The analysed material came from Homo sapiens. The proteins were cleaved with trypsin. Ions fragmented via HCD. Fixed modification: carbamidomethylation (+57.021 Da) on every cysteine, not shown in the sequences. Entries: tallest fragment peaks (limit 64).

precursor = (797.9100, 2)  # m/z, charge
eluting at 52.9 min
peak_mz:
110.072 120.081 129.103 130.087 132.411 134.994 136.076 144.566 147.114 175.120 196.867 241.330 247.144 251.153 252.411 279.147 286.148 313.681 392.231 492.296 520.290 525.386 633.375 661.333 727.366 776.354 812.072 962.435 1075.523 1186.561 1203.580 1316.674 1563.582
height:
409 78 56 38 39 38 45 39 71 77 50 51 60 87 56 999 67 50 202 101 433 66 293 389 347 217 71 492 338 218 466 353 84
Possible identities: {"[Acetyl]-VHLQLWDTAGQER": "90%"}
Mods: acetylation on the N-terminus | Calculated monoisotopic mass: 1593.7900 Da | Precursor error: +9.7 ppm | Protein match: Ras-related protein Rab-27B (RAB27B, O00194) | Protein positions: 68-80 | Residues the ladder does not order: T8-E12
Ions assigned: {"b2": 279.147, "y8": 962.435, "y10": 1203.580, "b4": 520.290, "imm(H)": 110.072, "y6": 661.333, "y11": 1316.674, "y12^2": 727.366, "y9": 1075.523, "b5": 633.375, "y10-NH3": 1186.561, "y7": 776.354, "b3": 392.231, "a4": 492.296, "a2": 251.153, "y1": 175.120}